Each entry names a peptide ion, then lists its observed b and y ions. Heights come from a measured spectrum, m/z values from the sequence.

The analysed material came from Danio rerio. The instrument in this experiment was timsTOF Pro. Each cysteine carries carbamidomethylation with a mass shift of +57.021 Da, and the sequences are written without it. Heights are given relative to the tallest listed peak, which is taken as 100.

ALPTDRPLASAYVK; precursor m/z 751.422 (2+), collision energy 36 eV
185.13 / 1.2% (b2), 246.18 / 2.3% (y2), 383.23 / 0.8% (b4), 409.24 / 3.4% (y3), 480.28 / 2.4% (y4), 498.26 / 0.5% (b5), 567.31 / 1.7% (y5), 638.35 / 2.3% (y6),
654.36 / 1.2% (b6), 751.41 / 80.4% (b7), 751.43 / 100.0% (y7), 848.49 / 1.3% (y8), 864.49 / 1.3% (b8), 935.53 / 2.7% (b9), 1004.59 / 0.9% (y9), 1022.56 / 0.3% (b10),
1093.60 / 5.5% (b11), 1119.62 / 1.5% (y10), 1220.66 / 1.6% (y11), 1256.66 / 1.3% (b12), 1317.72 / 2.5% (y12), 1355.73 / 0.9% (b13)

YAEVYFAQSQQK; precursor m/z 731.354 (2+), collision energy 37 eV
364.15 / 51.1% (b3), 463.22 / 32.6% (b4), 490.26 / 100.0% (y4), 618.32 / 33.7% (y5), 626.28 / 10.9% (b5), 689.36 / 25.0% (y6), 836.43 / 13.0% (y7), 999.49 / 71.7% (y8)

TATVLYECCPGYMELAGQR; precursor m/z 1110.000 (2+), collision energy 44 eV
303.18 / 42.8% (y2), 360.20 / 66.1% (y3), 373.21 / 42.8% (b4), 431.24 / 55.4% (y4), 486.29 / 92.9% (b5), 544.32 / 39.3% (y5), 649.36 / 16.1% (b6), 673.36 / 73.2% (y6),
778.40 / 46.4% (b7), 804.40 / 33.9% (y7), 938.43 / 35.7% (b8), 967.47 / 91.1% (y8), 1024.49 / 67.9% (y9), 1121.54 / 66.1% (y10), 1281.57 / 100.0% (y11)

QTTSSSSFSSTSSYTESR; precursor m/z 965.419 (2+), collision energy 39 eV
262.15 / 100.0% (y2), 331.16 / 45.3% (b3), 391.19 / 39.5% (y3), 418.19 / 51.2% (b4), 492.24 / 53.5% (y4), 505.23 / 23.3% (b5), 592.26 / 11.6% (b6), 655.30 / 20.9% (y5),
679.29 / 45.3% (b7), 742.34 / 29.1% (y6), 826.36 / 36.0% (b8), 829.37 / 33.7% (y7), 913.39 / 22.1% (b9), 930.42 / 58.2% (y8), 1000.42 / 34.9% (b10), 1017.45 / 33.7% (y9),
1104.48 / 22.1% (y10), 1338.58 / 10.5% (y12), 1512.64 / 30.2% (y14)

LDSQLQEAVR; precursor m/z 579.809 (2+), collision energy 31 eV
229.12 / 15.2% (b2), 274.19 / 8.8% (y2), 316.15 / 16.0% (b3), 345.22 / 100.0% (y3), 444.21 / 21.6% (b4), 474.27 / 48.8% (y4), 557.29 / 22.4% (b5), 602.33 / 71.2% (y5),
685.35 / 20.8% (b6), 715.41 / 57.6% (y6), 814.39 / 20.0% (b7), 843.47 / 38.4% (y7), 885.43 / 7.2% (b8), 930.50 / 44.0% (y8), 984.50 / 8.8% (b9), 1045.53 / 23.2% (y9)

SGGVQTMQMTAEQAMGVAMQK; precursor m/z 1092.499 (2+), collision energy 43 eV
202.08 / 36.8% (b3), 275.17 / 42.5% (y2), 301.15 / 8.5% (b4), 406.21 / 44.3% (y3), 429.21 / 27.4% (b5), 477.25 / 64.2% (y4), 530.26 / 54.7% (b6), 576.32 / 83.0% (y5),
633.34 / 43.4% (y6), 661.30 / 52.8% (b7), 764.38 / 31.1% (y7), 789.36 / 27.4% (b8), 835.42 / 9.4% (y8), 920.40 / 20.8% (b9), 963.48 / 20.8% (y9), 1021.44 / 35.8% (b10),
1092.48 / 100.0% (b11), 1092.52 / 37.7% (y10), 1163.55 / 17.9% (y11), 1221.52 / 18.9% (b12), 1395.64 / 8.5% (y13)

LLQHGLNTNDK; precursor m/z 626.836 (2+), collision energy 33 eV
227.18 / 87.2% (b2), 262.14 / 50.0% (y2), 355.23 / 48.6% (b3), 376.18 / 80.0% (y3), 477.23 / 15.7% (y4), 492.29 / 100.0% (b4), 549.31 / 35.7% (b5), 591.27 / 52.9% (y5),
662.40 / 15.7% (b6), 704.36 / 27.1% (y6), 761.38 / 72.9% (y7), 776.44 / 30.0% (b7), 898.44 / 45.7% (y8), 991.53 / 27.1% (b9), 1026.50 / 14.3% (y9), 1106.56 / 38.6% (b10)

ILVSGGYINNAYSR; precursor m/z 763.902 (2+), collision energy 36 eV
227.18 / 100.0% (b2), 262.15 / 20.3% (y2), 326.24 / 49.1% (b3), 413.28 / 30.1% (b4), 425.21 / 39.3% (y3), 470.30 / 16.6% (b5), 496.25 / 44.8% (y4), 527.32 / 5.5% (b6),
610.29 / 38.6% (y5), 690.38 / 31.3% (b7), 724.34 / 36.2% (y6), 803.47 / 20.9% (b8), 837.42 / 38.0% (y7), 1000.48 / 38.6% (y8), 1031.55 / 23.3% (b10), 1057.51 / 15.3% (y9),
1102.59 / 12.9% (b11), 1114.53 / 33.7% (y10), 1201.56 / 25.1% (y11), 1300.63 / 17.8% (y12)

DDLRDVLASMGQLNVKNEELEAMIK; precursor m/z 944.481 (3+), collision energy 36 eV
260.20 / 10.8% (y2), 417.23 / 41.0% (y7^2+), 462.27 / 47.0% (y4), 493.25 / 67.5% (b9^2+), 500.25 / 10.8% (b4), 558.77 / 100.0% (b10^2+), 587.28 / 27.7% (b11^2+), 591.32 / 31.3% (y5),
602.82 / 49.4% (y10^2+), 615.27 / 44.6% (b5), 651.31 / 67.5% (b12^2+), 652.35 / 75.9% (y11^2+), 709.37 / 61.4% (y12^2+), 714.34 / 30.1% (b6), 764.87 / 37.4% (b14^2+), 765.91 / 55.4% (y13^2+),
814.41 / 49.4% (b15^2+), 827.43 / 39.8% (b7), 829.94 / 37.4% (y14^2+), 858.45 / 26.5% (y15^2+), 898.46 / 14.5% (b8), 967.49 / 55.4% (y17^2+), 985.49 / 10.8% (b9), 1116.54 / 13.3% (b10),
1204.62 / 10.8% (y10), 1221.10 / 21.7% (b22^2+), 1417.74 / 30.1% (y12)

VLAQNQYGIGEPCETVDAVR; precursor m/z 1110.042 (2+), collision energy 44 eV
284.20 / 12.0% (b3), 345.22 / 53.3% (y3), 412.26 / 30.7% (b4), 460.25 / 73.3% (y4), 526.30 / 17.3% (b5), 559.32 / 56.0% (y5), 654.36 / 48.0% (b6), 660.37 / 17.3% (y6),
789.41 / 28.0% (y7), 817.42 / 29.3% (b7), 874.44 / 28.0% (b8), 987.53 / 45.3% (b9), 1044.55 / 12.0% (b10), 1046.49 / 69.3% (y9), 1173.59 / 26.7% (b11), 1175.54 / 100.0% (y10),
1232.56 / 88.0% (y11)